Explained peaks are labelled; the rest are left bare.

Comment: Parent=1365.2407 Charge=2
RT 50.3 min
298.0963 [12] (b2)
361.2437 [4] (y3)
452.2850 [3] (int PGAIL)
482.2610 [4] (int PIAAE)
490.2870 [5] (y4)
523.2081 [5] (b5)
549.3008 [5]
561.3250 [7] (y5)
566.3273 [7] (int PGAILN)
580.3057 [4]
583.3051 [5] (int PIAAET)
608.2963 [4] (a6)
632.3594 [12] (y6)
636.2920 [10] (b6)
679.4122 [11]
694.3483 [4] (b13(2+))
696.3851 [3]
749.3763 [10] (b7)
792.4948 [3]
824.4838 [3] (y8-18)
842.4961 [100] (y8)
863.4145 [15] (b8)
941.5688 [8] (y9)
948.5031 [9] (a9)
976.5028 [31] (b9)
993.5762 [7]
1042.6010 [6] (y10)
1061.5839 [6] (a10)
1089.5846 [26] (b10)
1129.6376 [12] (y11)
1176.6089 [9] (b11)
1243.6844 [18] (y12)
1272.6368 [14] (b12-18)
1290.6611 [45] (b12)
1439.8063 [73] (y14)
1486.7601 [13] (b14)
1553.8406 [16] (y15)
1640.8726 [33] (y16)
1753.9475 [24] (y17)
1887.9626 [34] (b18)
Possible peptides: {"HC[+57.0215]PGAILNIISNPVNSTVPIAAETLK": "99%"}
Calculated mass: 2728.4582 Da
Precursor error: +3.2 ppm
Share of listed intensity explained: 95%
Cleavages seen: 19 of 25
Measured neutral mass: 2728.467 Da
Stretches of unproven order: H1-C2, P3-A5, P19-I20, T24-K26

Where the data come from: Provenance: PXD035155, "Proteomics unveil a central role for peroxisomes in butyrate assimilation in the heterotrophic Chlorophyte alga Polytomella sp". The origin of the sample is Polytomella sp. SAG 198.80. Recorded for this sample: strain: SAG 198.80; material: cells; medium: HAP medium with acetate (1 gC/L); time: exponential growth phase. Digestion of the proteins employed trypsin. The mass spectrometer used for acquisition was Q Exactive HF.